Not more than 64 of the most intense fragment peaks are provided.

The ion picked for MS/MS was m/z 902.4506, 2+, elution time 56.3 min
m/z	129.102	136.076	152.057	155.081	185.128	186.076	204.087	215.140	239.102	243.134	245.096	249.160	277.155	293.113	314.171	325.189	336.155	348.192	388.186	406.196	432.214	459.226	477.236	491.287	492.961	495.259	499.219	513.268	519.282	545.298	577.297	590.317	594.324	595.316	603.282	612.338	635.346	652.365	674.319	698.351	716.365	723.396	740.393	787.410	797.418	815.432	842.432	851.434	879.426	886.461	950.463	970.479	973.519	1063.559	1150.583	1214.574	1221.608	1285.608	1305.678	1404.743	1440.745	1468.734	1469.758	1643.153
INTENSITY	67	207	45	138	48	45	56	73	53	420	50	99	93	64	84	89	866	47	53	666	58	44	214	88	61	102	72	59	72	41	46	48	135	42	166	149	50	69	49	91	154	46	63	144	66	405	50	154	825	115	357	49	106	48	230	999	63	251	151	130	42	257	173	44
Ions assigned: y2 at 239.10; y3 at 336.16; y4 at 499.22; y6 at 740.39; y8 at 970.48; y10 at 1214.57; y11 at 1285.61; b2 at 243.13; b3 at 406.20; b4 at 519.28; b5 at 590.32; b11 at 1305.68; b12 at 1468.73; y7-H2O at 851.43; y8-NH3²⁺ at 477.24; y10-CH4SO at 1150.58; y11-CH4SO at 1221.61; b3-H2O at 388.19; b12-CH4SO at 1404.74; a2 at 215.14; a4 at 491.29; a12 at 1440.75; internal PG at 155.08; internal IA at 185.13; internal PM(ox) at 245.10; internal YI-CO at 249.16; internal YI at 277.16; internal EY at 293.11; internal YIA at 348.19; internal PM(ox)TEK at 603.28; internal PM(ox)TEKL at 716.37; immonium Y at 136.08
Interpretation: LEYIAPM(ox)TEKLYPGY
ID confidence: 0.99
Modifications: oxidation on M7 | Molecular formula: C85H126N16O25S | Calculated monoisotopic mass: 1802.8801 Da | Precursor error: +3.6 ppm | Share of listed intensity explained: 62% | Bond coverage: 9 of 14 | Protein's organism: Homo sapiens | Neutral mass: 1802.887 Da | Residues the ladder does not order: L1-E2, P6-M7, T8-E9, K10-L11, G14-Y15

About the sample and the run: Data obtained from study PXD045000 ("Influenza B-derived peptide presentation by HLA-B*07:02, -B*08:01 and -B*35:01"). The specimen is from Homo sapiens. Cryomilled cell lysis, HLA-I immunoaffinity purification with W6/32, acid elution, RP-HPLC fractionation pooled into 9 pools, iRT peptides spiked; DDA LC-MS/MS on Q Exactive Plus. Recorded for this sample: strain: C1R.B*35:01; material: B-lymphoblastoid cells; genotype: transfected with HLA-B*35:01; treatment: uninfected; extract: HLA class I peptides immunopurified with W6/32 antibody; fraction: pool 9. No digest: the peptides were measured without adding a protease.